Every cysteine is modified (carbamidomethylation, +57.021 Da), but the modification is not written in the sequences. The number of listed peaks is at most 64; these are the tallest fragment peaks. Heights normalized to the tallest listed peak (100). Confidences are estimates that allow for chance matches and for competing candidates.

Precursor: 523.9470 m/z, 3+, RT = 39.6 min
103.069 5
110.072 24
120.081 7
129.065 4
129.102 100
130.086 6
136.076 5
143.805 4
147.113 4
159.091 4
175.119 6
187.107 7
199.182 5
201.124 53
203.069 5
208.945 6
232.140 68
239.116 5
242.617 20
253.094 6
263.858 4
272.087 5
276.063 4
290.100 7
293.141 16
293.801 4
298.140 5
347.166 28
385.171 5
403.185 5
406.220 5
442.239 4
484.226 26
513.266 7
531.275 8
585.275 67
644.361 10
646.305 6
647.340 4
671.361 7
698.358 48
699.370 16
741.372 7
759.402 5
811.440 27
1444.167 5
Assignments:
| m/z | ion |
|---|---|
| 175.119 | y1 +R |
| 232.140 | y2 +G |
| 347.166 | y3 +D |
| 484.226 | y4 +H |
| 242.617 | y4^2+ |
| 585.275 | y5 +T |
| 293.141 | y5^2+ |
| 698.358 | y6 +L |
| 811.440 | y7 +L |
| 406.220 | y7^2+ |
| 671.361 | y12^2+ |
| 646.305 | b6 |
| 741.372 | b7-H2O |
| 201.124 | a2 |
| 239.116 | int. TH |
| 253.094 | int. HD |
| 272.087 | int. SDS-H2O |
| 290.100 | int. SDS |
| 403.185 | int. SDSI |
| 110.072 | imm(H) |
First choice: DIKSDSILLTHDGR - 0.98
Mods: none | Calculated mass: 1568.8158 Da | Mass error: +2.1 ppm | Matched intensity: 64%

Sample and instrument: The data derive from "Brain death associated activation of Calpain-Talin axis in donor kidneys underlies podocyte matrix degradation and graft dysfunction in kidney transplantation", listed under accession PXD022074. Organism(s): Homo sapiens. The study asks whether proteolytic degradation of podocyte cytoskeletal proteins in kidneys donated after brain death relates to post-transplant graft dysfunction. Pooled donor kidney biopsies from suboptimal and good outcome groups were separated by SDS-PAGE, and gel lanes were cut into slices for protein topography and migration analysis (PROTOMAP). Each pool was run in two aliquot lanes. Recorded for this sample: run type: fraction series; material: kidney cortex biopsy, pooled; fraction: gel slice 11. The digesting enzyme was trypsin. Acquisition was done on Q Exactive HF.